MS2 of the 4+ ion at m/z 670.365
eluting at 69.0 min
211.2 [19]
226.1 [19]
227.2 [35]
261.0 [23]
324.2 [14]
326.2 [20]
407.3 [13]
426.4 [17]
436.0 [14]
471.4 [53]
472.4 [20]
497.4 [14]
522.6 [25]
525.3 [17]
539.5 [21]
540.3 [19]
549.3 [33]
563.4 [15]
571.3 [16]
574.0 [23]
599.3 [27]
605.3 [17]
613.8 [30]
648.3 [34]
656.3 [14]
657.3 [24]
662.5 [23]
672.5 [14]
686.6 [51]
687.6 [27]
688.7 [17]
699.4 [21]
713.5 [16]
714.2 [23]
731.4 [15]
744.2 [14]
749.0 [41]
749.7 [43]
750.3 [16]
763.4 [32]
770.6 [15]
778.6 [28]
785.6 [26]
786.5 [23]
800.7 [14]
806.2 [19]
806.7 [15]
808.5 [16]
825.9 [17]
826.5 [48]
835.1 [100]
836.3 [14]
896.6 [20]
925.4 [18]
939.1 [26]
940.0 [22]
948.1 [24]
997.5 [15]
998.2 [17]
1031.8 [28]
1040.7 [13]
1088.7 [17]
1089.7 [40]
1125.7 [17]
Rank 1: KDFGSIDILVHSLANGPEVSKPLLE (prob. 99%)
Chemical formula: C121H196N30O38
Calculated mass: 2677.4327 Da
Precursor neutral mass: 2677.431 Da
Cleavage: one end was not made by the enzyme
Order not shown by the fragments: K1-I6, I8-V10, H11-L13, G16-E18, P22-L23, L24-E25
Assignments:
261.0 → y2
471.4 → y4
599.3 → y5
686.6 → y6
785.6 → y7
648.3 → b6
763.4 → b7
1088.7 → b10
713.5 → b13++
749.0 → b14++
806.2 → b15++
1040.7 → b20++
896.6 → y8-H2O
226.1 → b2-H2O
227.2 → b2-NH3
472.4 → y4 13C
687.6 → y6 13C

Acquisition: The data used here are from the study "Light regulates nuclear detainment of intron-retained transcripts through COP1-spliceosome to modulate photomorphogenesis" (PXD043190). Source species: Arabidopsis thaliana. The digesting enzyme was trypsin. Which instrument and fragmentation? Orbitrap Fusion and HCD. Low-resolution MS/MS; allow 0.5 m/z on fragment masses.